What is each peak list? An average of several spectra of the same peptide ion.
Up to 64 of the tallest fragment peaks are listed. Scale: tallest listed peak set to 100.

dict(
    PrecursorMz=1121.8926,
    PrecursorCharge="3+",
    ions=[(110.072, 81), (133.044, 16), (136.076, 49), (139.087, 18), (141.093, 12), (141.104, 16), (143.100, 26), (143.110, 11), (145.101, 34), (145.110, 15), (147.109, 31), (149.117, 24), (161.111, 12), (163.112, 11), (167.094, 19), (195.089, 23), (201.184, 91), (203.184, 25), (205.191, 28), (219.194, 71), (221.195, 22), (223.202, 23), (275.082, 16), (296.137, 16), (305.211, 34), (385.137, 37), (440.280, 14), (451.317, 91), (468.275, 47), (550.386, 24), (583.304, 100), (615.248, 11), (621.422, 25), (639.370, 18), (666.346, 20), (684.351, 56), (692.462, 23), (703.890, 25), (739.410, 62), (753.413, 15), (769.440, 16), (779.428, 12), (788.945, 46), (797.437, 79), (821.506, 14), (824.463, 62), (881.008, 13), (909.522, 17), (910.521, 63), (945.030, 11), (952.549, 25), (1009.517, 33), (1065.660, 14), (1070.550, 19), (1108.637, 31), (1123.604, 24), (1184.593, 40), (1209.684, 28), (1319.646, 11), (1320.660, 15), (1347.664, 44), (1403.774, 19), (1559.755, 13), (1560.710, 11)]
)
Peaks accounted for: 451.317: y1, 550.386: y2, 621.422: y3, 692.462: y4, 821.506: y5, 952.549: y6, 1108.637: y8, 1209.684: y9, 1403.774: y11, 468.275: b1, 583.304: b2, 684.351: b3, 797.437: b4, 910.521: b5, 1070.550: b6, 1184.593: b7, 1347.664: b8, 666.346: b3-H2O, 779.428: b4-H2O, 440.280: a1, 769.440: a4, 1319.646: a8, 167.094: int. GH-CO, 195.089: int. GH, 275.082: int. C[Carbamidomethyl]N, 296.137: int. GHT, 110.072: imm H, 133.044: imm C(cam), 136.076: imm Y, 305.211: cleaved tag, 1320.660: a8 isotope
Interpretation: [iTRAQ8plex]-YDTIIC[Carbamidomethyl]NYPNGDMVGHTGVMEAAVK[iTRAQ8plex] (0.99)
Monoisotopic mass: 3362.6559 Da
Explained intensity: 55%
Cleavages seen: 17 of 24
Residues whose order the peaks leave open: P9-V14, G15-H16, G18-V19

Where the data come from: The sample is from Escherichia coli. The fragmentation method was HCD.